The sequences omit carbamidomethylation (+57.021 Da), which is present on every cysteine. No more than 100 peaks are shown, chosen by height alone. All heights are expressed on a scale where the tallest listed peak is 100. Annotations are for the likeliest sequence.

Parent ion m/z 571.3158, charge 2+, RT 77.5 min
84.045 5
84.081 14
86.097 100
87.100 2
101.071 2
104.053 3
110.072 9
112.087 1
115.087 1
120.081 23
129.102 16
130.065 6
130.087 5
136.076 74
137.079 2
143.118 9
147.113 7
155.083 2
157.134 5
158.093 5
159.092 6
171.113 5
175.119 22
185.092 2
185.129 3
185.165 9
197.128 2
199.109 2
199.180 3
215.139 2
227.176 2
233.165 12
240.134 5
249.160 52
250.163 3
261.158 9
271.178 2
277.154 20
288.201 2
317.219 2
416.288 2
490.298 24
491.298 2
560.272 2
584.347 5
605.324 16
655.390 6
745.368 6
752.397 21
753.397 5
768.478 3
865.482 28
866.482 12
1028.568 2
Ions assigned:
y1 +R 175.119
y2 +L 288.201
y4 +TT 490.298
y5 +D 605.324
y6 +F 752.397
y7 +L 865.482
b2 +LY 277.154
y1-NH3 158.093
y2-NH3 271.178
a2 249.160
internal TL-H2O 197.128
internal TL 215.139
internal LF-CO 233.165
internal LF 261.158
L/I immonium 86.097
R-NH3 immonium 112.087
F immonium 120.081
Y immonium 136.076
L/I immonium 13C 87.100
Y immonium 13C 137.079
a2 13C 250.163
y4 13C 491.298
y6 13C 753.397
y7 13C 866.482
Possible sequences:
* LYLFDTTLR (0.99)
Mods: none; Precursor mass error: -0.8 ppm; Explained intensity: 75%; Precursor neutral mass: 1140.617 Da

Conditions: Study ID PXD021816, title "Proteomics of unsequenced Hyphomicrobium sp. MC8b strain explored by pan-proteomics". Species of origin: Hyphomicrobium sp. MC8b. Sample conditions: strain: MC8b; material: cells; medium: mineral minimal medium; time: exponential phase; genome: PRJEB40967. The digest was prepared with trypsin. Note that the instrument was Q Exactive HF.